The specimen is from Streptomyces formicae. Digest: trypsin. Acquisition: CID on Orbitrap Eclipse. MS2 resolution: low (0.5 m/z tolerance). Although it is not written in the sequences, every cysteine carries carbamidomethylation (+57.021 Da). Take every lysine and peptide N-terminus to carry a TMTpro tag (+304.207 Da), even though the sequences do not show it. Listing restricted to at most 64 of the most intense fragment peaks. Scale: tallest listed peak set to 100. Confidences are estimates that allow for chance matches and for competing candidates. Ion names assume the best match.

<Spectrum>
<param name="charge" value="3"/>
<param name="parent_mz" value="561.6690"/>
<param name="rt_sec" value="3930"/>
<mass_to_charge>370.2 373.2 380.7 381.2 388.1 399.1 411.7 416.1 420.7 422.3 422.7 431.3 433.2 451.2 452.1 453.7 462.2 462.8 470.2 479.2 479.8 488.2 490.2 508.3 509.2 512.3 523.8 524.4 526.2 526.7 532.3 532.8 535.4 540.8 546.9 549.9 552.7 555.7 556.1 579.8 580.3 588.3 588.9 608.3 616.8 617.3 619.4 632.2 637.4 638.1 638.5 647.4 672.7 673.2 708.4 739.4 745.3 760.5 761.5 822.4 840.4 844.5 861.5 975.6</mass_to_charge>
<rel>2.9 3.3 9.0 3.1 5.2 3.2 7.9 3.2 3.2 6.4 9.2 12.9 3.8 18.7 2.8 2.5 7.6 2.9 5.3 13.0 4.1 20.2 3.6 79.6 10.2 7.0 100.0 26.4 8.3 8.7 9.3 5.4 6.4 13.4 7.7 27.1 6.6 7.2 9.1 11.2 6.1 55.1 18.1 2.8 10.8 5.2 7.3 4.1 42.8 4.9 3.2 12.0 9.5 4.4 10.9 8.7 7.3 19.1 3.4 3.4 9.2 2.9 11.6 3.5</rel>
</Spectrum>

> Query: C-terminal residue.
Lysine (K)

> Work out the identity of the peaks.
451.2 [y1], 508.3 [y2], 708.4 [y4], 975.6 [b7], 488.2 [b7²⁺], 588.3 [b9²⁺], 616.8 [b10²⁺], 422.7 [b6-H2O²⁺], 452.1 [y1 13C], 509.2 [y2 13C]

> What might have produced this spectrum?
ATQIGSLEAGK
Reliability: probable
Close rivals: ATQIGSLAEGK, outside chance
Two adjacent residues could be the other way round.

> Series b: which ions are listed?
b7, b9 and b10.

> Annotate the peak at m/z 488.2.
m/z 488.2, ion b7²⁺, the first 7 residues (ATQIGSL), charge 2+.